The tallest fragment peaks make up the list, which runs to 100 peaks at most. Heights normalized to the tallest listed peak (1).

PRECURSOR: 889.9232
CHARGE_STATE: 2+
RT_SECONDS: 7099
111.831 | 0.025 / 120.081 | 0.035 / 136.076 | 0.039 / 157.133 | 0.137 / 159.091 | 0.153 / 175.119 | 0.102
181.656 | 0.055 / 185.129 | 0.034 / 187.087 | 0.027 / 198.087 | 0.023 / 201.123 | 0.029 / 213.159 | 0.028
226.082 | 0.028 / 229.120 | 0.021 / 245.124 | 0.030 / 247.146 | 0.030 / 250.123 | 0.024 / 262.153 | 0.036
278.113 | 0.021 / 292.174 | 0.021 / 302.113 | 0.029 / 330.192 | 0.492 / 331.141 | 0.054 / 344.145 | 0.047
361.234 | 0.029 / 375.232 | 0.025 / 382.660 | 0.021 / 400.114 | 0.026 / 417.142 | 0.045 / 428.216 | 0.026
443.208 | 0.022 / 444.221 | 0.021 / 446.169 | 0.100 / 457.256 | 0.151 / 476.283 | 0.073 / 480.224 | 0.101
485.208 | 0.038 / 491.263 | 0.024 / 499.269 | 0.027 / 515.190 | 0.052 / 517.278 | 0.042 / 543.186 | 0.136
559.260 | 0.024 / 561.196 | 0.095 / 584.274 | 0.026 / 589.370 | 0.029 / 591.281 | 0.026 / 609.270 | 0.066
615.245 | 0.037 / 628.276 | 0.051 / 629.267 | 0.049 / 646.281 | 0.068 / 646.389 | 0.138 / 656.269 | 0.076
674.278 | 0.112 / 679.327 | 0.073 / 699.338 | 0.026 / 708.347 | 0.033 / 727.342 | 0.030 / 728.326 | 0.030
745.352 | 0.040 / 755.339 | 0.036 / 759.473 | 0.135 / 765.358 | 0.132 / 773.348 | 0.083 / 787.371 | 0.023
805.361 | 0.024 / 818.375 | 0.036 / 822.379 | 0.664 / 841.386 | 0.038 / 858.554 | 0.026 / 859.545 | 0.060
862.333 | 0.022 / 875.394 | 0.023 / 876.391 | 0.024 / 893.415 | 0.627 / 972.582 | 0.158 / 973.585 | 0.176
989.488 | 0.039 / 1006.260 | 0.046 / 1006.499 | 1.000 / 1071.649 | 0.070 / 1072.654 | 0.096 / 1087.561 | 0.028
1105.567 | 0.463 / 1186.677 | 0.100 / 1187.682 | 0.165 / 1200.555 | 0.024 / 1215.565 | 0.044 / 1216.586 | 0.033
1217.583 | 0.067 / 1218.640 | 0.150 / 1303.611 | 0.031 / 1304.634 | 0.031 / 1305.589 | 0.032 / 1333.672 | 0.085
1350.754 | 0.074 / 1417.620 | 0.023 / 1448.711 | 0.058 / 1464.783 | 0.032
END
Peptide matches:
#1 SGWDDLVLAGGVESMSR | 99%
Mods: none
Formula: C75H119N21O27S
Theoretical neutral mass: 1777.8305 Da
Backbone bonds with an ion: 12 of 16
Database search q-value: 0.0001
Order not shown by the fragments: S1-W3, G11-V12, S14-M15
Fragment ions:
LA-CO internal	157.133
immonium W	159.091
y(1)	175.119
LA internal	185.129
DL-CO internal	201.123
LV internal	213.159
DL internal	229.120
y(2)-NH3	245.124
y(2)	262.153
WD internal	302.113
b(3)	331.141
DDL internal	344.145
WDD internal	417.142
b(4)	446.169
y(4)	480.224
b(5)-H2O	543.186
b(5)	561.196
y(5)	609.270
a(6)	646.281
b(6)-H2O	656.269
b(6)	674.278
a(7)	745.352
b(7)-H2O	755.339
y(7)	765.358
b(7)	773.348
y(8)-NH3	805.361
y(8)	822.379
y(9)-NH3	876.391
y(9)	893.415
y(10)	1006.499
y(11)-H2O	1087.561
y(11)	1105.567
y(13)	1333.672
y(14)	1448.711

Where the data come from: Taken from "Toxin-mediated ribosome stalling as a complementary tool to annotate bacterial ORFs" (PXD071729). Biological source: Mycobacterium tuberculosis H37Rv. The study uses induction of the ribosome-stalling toxin VapC4 in Mycobacterium tuberculosis to find newly synthesized proteins and help annotate open reading frames. A vapC4 expression plasmid was induced (or not) with anhydrotetracycline in a parental strain and a vapBC4 deletion strain, and nascent proteins were labelled and enriched. Digestion protease: trypsin. The mass spectrometer used for acquisition was Orbitrap Eclipse.